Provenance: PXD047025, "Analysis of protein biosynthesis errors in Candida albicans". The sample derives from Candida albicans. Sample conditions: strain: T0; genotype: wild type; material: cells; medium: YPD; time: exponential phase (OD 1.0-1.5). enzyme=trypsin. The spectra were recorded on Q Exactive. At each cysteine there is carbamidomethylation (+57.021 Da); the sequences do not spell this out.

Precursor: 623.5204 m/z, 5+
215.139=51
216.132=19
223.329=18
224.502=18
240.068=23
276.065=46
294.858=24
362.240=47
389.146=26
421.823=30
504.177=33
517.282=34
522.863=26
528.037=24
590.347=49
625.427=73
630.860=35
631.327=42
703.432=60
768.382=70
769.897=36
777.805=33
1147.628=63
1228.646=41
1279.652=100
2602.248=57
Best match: EILKHESIEEAWLCDIDETVIEVSKK, 0.90
Monoisotopic mass: 3112.5638 Da; Precursor error: +0.6 ppm; Backbone bonds with an ion: 7 of 25; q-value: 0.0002; Protein: Spermidine synthase (SPE3, Q59Z50); Organism: Candida albicans; Order taken from the database: E1-A11, W12-L13, C14-D15, D17-V20, E22-V23, S24-K26
Assigned peaks: 1279.652 -> b11, 768.382 -> y13^2, 1147.628 -> y10, 703.432 -> y6, 215.139 -> a2, 590.347 -> y5, 362.240 -> y3, 276.065 -> internal CD, 631.327 -> b11-18^2, 630.860 -> y11^2, 504.177 -> internal CDID, 389.146 -> internal LCD